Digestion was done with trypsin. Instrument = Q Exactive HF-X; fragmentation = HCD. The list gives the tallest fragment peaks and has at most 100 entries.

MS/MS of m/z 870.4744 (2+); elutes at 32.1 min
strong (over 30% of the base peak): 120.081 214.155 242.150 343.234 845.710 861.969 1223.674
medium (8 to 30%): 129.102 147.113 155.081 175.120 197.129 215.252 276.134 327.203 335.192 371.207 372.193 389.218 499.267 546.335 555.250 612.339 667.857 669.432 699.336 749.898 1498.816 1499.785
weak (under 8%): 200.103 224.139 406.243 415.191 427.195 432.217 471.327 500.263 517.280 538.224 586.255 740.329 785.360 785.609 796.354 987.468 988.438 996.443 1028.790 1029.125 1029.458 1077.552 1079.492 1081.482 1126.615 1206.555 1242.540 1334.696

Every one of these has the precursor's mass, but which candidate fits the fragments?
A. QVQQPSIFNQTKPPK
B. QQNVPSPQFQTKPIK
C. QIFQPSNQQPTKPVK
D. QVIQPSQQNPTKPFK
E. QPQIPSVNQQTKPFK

Choose C, QIFQPSNQQPTKPVK. The counts of b and y ions that match are 1 for A, 1 for B, 12 for C, 1 for D and 1 for E.

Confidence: 0.99
Peak assignments:
* 1223.674 = y11
* 214.155 = a2
* 120.081 = F immonium
* 343.234 = y3
* 861.969 = precursor-NH3(2+)
* 242.150 = b2
* 389.218 = b3
* 129.102 = y1-H2O
* 669.432 = y6
* 276.134 = internal FQ
* 147.113 = y1
* 612.339 = y11(2+)
* 197.129 = internal PV
* 1498.816 = y13
* 499.267 = b4-H2O
* 555.250 = internal PSNQQ
* 372.193 = b3-NH3
* 371.207 = b3-H2O
* 667.857 = y12-NH3(2+)
* 327.203 = internal PTK
* 749.898 = y13(2+)
* 224.139 = b2-H2O
* 517.280 = b4
* 427.195 = internal QPSN
* 1334.696 = y12-NH3
* 1126.615 = y10
* 471.327 = y4